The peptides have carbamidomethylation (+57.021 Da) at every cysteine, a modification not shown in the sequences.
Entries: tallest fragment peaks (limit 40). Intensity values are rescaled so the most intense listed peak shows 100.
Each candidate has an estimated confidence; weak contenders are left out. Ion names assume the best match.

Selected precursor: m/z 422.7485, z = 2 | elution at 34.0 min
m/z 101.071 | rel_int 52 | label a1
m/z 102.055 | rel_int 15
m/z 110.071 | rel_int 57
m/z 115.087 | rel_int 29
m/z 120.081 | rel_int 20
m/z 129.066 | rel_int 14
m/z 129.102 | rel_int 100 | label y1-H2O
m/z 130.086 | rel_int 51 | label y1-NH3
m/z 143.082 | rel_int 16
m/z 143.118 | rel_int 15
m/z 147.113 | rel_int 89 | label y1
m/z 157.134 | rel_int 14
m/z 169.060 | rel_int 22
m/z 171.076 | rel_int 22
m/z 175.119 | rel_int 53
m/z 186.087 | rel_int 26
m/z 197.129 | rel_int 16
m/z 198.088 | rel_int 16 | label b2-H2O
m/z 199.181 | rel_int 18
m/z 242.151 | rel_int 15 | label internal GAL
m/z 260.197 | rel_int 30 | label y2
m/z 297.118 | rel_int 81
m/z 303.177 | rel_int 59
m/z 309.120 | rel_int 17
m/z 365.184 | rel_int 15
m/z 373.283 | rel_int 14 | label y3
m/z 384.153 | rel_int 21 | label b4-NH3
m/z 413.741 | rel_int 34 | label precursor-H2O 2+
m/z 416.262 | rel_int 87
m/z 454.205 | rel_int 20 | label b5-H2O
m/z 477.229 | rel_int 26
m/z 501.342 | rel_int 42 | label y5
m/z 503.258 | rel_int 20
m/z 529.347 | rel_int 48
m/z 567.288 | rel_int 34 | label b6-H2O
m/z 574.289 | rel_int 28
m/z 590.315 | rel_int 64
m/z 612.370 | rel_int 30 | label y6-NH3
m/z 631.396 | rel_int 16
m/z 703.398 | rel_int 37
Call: QSQGALLK (firm)
PTMs: none
Chemical formula: C36H65N11O12
Calculated mass: 843.4814 Da
Share of listed intensity explained: 40%
Neutral mass: 843.482 Da
Order not shown by the fragments: Q1-Q3, G4-A5

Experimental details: Proteins were digested with trypsin. Frag. method: HCD.